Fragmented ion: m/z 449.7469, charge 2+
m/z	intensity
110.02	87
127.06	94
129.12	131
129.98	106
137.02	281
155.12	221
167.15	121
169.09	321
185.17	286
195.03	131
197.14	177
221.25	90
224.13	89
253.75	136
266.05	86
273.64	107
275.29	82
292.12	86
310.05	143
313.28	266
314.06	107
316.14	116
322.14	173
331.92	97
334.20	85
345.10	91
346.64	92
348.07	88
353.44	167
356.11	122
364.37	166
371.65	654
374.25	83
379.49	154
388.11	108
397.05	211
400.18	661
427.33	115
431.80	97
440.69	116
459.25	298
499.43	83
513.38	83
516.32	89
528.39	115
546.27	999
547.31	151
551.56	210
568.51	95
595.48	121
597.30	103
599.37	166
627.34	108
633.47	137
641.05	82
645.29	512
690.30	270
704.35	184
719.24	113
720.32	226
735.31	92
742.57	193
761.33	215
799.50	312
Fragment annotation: 185.17 -> y(1) +R[+10.0083], 322.14 -> y(2) +H, 459.25 -> y(3) +H, 546.27 -> y(4) +S, 645.29 -> y(5) +V, 742.57 -> y(6) +P, 371.65 -> y(6)++, 799.50 -> y(7) +G, 400.18 -> y(7)++, 167.15 -> y(1)-H2O, 129.12 -> a(2), 440.69 -> precursor-H2O++, 110.02 -> imm(H), 547.31 -> y(4) 13C
Leading candidate: VGPVSHHR[+10.0083] - secure, 99%
Chemical formula: C32[13C]6H61N11[15N]4O10
Calculated mass: 897.4809 Da
Cleavages seen: 7 of 7
Protein match: Dolichyl-diphosphooligosaccharide--protein glycosyltransferase 48 kDa subunit (DDOST, P39656)
Position in protein: 308-315
Neutral mass: 897.479 Da
Residues the ladder does not order: none

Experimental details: Species sampled: Homo sapiens. Proteins were digested with trypsin. Instrument: Orbitrap Ascend (fragmentation by HCD). The fragment scans are low resolution (about ±0.5 m/z).